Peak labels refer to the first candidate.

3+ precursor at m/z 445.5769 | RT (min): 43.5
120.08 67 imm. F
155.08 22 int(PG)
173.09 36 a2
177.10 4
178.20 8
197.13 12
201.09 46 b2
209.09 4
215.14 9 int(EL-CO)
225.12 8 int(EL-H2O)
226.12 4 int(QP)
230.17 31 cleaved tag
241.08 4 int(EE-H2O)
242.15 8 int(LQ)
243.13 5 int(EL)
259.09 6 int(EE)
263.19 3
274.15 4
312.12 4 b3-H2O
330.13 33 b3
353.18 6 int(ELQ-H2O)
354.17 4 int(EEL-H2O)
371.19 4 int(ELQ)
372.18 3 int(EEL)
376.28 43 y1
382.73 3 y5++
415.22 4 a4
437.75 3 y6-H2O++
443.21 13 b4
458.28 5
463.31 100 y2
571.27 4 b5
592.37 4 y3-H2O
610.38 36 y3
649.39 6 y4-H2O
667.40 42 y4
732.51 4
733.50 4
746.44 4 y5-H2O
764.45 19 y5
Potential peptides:
- AEELQPGFSK[TMT6plex] (99%)
Theoretical neutral mass: 1333.7081 Da | Error: +0.6 ppm | Matched intensity: 93% | Bond coverage: 8 of 9 | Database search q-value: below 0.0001 | Protein match: Regulator of microtubule dynamics protein 3 (Rmdn3, Q3UJU9) | Species: Mus musculus | Residues whose order the peaks leave open: A1-E2

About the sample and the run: organism=Mus musculus. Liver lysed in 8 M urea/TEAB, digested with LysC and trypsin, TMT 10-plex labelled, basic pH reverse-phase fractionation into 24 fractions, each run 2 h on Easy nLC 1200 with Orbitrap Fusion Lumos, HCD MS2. Conditions of this sample: run type: fraction series; material: liver; genotype: Hlcs floxed; time: 24 h fasted; tmt mix: eGFP-injected control and iCre-injected Hlcs liver knockout; fraction: 24. Protein cleavage by trypsin. Peptides were fragmented with HCD and the spectra were recorded on Orbitrap Fusion Lumos.